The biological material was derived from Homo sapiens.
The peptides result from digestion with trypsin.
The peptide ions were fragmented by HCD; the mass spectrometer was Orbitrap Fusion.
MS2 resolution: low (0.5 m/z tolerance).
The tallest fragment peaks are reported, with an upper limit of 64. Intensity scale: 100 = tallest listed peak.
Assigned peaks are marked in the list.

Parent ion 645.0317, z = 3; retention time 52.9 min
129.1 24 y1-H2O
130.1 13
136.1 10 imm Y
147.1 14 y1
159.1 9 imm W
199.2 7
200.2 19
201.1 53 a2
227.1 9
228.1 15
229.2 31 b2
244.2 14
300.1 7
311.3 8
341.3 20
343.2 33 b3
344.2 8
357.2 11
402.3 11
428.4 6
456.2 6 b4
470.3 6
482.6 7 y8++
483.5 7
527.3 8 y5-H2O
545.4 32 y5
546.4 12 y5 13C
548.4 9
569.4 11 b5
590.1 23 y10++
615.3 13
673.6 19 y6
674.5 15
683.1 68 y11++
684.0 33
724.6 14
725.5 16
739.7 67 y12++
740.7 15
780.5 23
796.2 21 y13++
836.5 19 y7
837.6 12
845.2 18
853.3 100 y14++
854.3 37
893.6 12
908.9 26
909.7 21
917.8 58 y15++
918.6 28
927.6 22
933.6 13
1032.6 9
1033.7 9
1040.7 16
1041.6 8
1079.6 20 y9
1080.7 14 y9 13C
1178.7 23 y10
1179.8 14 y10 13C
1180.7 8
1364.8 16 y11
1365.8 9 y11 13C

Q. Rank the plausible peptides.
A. VENLLWVDKYKPTSLK - confident, 99%

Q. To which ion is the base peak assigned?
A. m/z 853.3 corresponds to y14++, i.e. the last 14 residues (NLLWVDKYKPTSLK), charge 2+.

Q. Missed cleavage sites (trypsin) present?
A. 1 missed, following K9.

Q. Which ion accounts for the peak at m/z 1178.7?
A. mz=1178.7; ion=y10; description=the last 10 residues (VDKYKPTSLK), charge 1+